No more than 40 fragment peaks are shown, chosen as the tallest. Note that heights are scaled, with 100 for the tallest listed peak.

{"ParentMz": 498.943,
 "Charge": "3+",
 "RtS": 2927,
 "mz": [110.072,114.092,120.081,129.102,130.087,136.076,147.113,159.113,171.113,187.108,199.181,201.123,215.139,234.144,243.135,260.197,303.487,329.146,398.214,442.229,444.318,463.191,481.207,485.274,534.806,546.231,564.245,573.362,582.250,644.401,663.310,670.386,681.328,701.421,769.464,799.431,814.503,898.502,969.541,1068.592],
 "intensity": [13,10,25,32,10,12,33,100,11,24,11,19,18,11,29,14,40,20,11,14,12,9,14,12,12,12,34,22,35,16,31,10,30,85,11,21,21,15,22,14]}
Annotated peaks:
imm. H: 110.07
y1-H2O: 129.10
y1-NH3: 130.09
y1: 147.11
int. LG: 171.11
a2: 201.12
y2: 260.20
int. GAEA: 329.15
y4: 444.32
b4-H2O: 463.19
b4: 481.21
b5-H2O: 564.25
y5: 573.36
b5: 582.25
y6: 644.40
b6-H2O: 663.31
b6: 681.33
y7: 701.42
y8: 814.50
Match: EVHDTVLGAEALLK, high, 99%
PTMs: none | Molecular formula: C66H111N17O22 | Share of listed intensity explained: 52% | Organism: Drosophila melanogaster | Measured neutral mass: 1493.807 Da

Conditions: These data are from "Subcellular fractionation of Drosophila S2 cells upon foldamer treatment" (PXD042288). Sample source (organism): Drosophila melanogaster. Sample details: material: cultured cells; medium: Schneider's Drosophila medium; time: 48 h. Digested with trypsin. The spectra come from Q Exactive HF, and fragmentation was by HCD.